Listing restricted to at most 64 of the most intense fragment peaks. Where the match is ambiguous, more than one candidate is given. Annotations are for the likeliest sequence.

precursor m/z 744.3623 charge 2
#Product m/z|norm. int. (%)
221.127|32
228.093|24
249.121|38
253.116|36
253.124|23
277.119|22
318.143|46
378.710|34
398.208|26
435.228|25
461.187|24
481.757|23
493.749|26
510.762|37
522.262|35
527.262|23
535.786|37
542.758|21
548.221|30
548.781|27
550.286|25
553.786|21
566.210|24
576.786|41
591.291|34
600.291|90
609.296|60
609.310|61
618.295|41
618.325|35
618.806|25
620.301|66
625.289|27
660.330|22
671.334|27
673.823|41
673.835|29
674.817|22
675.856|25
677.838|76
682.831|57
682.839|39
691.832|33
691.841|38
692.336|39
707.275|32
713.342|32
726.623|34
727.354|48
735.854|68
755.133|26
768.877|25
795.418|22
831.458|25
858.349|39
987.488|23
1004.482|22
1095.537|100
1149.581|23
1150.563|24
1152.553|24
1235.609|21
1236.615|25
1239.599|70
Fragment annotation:
y2: 253.116
y11: 1095.537
y12: 1152.553
y12++: 576.786
y13: 1239.599
y13++: 620.301
b2: 249.121
b7: 618.295
b13: 1235.609
b14++: 691.841
b3-H2O: 318.143
b9-H2O++: 435.228
b11-H2O++: 522.262
b13-H2O++: 609.296
b14-H2O++: 682.831
a2: 221.127
p-NH3++: 735.854
b13 isotope: 1236.615
Interpretation: FTSGPGARISSSSFS
Certainty: probable, 90%
Close rivals: none close
Modified residues: none; Formula: C64H98N18O23; Calculated monoisotopic mass: 1486.7052 Da; Mass error: +3.2 ppm; Share of listed intensity explained: 36%; Bonds covered: 6 of 14; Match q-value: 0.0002; Species: Mus musculus

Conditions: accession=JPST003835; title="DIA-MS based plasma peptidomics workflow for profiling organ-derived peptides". The sample was sourced from Mus musculus. The sample: material: pancreas; extract: endogenous peptide extract. Data were acquired on peptides that had not been treated with a protease. Instrument of acquisition: timsTOF HT.